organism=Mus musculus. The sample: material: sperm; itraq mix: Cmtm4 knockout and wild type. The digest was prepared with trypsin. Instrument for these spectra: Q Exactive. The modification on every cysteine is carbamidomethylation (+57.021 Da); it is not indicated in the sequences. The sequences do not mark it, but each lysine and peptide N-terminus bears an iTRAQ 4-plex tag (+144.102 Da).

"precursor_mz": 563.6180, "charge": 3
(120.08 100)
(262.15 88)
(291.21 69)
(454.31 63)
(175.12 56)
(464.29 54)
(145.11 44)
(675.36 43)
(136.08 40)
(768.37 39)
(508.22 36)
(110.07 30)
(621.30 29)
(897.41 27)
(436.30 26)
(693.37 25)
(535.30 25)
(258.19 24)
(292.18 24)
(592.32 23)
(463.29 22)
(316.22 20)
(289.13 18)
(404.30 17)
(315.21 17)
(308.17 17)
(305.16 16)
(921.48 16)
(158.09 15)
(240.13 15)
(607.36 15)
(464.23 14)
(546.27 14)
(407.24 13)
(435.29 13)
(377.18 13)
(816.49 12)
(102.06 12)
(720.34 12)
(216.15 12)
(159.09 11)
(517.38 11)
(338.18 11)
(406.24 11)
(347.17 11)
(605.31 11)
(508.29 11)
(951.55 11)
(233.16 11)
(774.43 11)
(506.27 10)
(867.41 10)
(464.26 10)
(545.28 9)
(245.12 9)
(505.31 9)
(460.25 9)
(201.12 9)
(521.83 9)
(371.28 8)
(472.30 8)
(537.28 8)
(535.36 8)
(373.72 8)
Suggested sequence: YVGAGTVEFIMDSR
Confidence in the match: 0.99
Lower-ranked matches: none
Calculated mass: 1687.8361 Da; Precursor mass error: -2.3 ppm; Matched intensity: 50%; Bonds covered: 13 of 13; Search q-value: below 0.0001; Organism: Mus musculus; Measured neutral mass: 1687.832 Da
Annotation: 102.06: immonium E, 120.08: immonium F, 136.08: immonium Y, 145.11: tag ion, 158.09: y1-NH3, 175.12: y1, 201.12: int. TV, 245.12: y2-NH3, 262.15: y2, 308.17: b1, 377.18: y3, 407.24: b2, 464.26: b3, 508.22: y4, 535.30: b4, 592.32: b5, 621.30: y5, 675.36: b6-H2O, 693.37: b6, 768.37: y6, 774.43: b7-H2O, 897.41: y7, 921.48: b8